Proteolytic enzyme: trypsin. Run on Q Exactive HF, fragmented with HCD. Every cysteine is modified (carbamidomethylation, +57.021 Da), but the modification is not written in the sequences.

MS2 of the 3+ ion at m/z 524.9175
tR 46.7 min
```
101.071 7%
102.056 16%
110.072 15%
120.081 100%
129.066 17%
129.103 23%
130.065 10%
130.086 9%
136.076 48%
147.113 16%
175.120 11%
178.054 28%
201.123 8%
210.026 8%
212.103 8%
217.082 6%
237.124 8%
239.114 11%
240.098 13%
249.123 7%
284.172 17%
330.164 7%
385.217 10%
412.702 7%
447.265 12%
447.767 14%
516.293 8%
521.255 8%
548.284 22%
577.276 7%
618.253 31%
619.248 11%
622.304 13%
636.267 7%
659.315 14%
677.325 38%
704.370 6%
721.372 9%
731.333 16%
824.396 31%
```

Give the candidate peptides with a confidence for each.
QQYTDLFEYTHK
Posterior probability: 99%

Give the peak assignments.
  120.08 imm F
  136.08 imm Y
  677.33 y5
  618.25 b5-H2O
  824.40 y6
  129.10 y1-H2O
  548.28 y4
  284.17 y2
  731.33 b6-H2O
  102.06 imm E
  147.11 y1
  110.07 imm H
  659.32 y5-H2O
  240.10 b2-NH3
  239.11 b2-H2O
  385.22 y3
  130.09 y1-NH3
  577.28 y9++
  101.07 a1
  330.16 y5-H2O++
  412.70 y6++
  636.27 b5
  217.08 int(TD)

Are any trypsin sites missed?
No site was missed.

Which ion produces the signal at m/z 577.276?
That's y9++ at m/z 577.276, in other words the last 9 residues (TDLFEYTHK), charge 2+.

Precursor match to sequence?
The theoretical m/z is 524.9158, which gives an error of +3.2 ppm.